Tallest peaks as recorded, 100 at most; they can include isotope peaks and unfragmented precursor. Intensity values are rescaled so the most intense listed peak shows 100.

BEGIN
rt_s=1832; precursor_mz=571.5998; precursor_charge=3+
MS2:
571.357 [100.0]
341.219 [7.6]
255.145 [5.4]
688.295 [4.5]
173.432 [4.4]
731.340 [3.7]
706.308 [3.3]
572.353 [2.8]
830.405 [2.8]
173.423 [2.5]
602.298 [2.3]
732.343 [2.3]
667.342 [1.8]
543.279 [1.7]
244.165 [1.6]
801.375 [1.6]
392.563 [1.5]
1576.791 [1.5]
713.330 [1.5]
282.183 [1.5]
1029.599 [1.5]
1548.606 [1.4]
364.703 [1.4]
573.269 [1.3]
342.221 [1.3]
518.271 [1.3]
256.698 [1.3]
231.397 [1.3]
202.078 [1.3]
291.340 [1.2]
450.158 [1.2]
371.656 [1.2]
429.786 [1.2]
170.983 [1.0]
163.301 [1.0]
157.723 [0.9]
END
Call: EFKDADIYEM(+15.99)NPPK
Match confidence: 0.90
Intensity explained: 20% | Cleavages seen: 5 of 13 | Stretches of unproven order: E1-D6, I7-Y8, M10-N11, P13-K14
Ion assignments:
244.165 → y2
341.219 → y3
342.221 → y3+i
573.269 → b5-18
602.298 → y5
667.342 → y6-64
688.295 → b6-18
706.308 → b6
713.330 → y6-18
731.340 → y6
732.343 → y6+i
801.375 → b7-18
830.405 → y7-64

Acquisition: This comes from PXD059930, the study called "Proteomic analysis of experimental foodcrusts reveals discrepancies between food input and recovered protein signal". Protein cleavage by trypsin. Fragmentation by HCD; spectra measured on Orbitrap Fusion.